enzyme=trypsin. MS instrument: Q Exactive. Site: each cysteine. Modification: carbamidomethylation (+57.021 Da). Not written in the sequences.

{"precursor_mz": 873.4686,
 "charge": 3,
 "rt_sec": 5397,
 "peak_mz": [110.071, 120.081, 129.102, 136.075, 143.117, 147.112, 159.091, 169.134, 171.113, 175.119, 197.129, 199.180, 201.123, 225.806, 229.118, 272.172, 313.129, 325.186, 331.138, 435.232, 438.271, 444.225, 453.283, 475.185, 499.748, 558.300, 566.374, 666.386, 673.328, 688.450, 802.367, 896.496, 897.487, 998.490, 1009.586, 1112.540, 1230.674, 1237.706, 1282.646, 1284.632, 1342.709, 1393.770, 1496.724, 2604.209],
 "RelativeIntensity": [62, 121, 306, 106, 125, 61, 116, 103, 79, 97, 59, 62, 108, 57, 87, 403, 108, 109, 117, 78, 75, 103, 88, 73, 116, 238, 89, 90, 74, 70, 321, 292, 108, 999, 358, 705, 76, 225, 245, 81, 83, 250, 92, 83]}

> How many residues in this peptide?
Length: 25 residues.

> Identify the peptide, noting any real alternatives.
  GSWIKPGAVIIDVGINPVEDATNPR: confident, 99%

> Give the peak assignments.
ion	m/z
y1	175.119
y2	272.172
y5	558.300
y6	673.328
y7	802.367
y9	998.490
y9 2+	499.748
y10	1112.540
y12	1282.646
y14	1496.724
b3	331.138
b4	444.225
b9	896.496
b10	1009.586
b12	1237.706
b14	1393.770
b3-H2O	313.129
internal AV-CO	143.117
internal PV-CO	169.134
internal AV	171.113
internal PV	197.129
internal ID-CO	201.123
internal ID	229.118
internal INP	325.186
internal PGAVI	438.271
Imm-W	159.091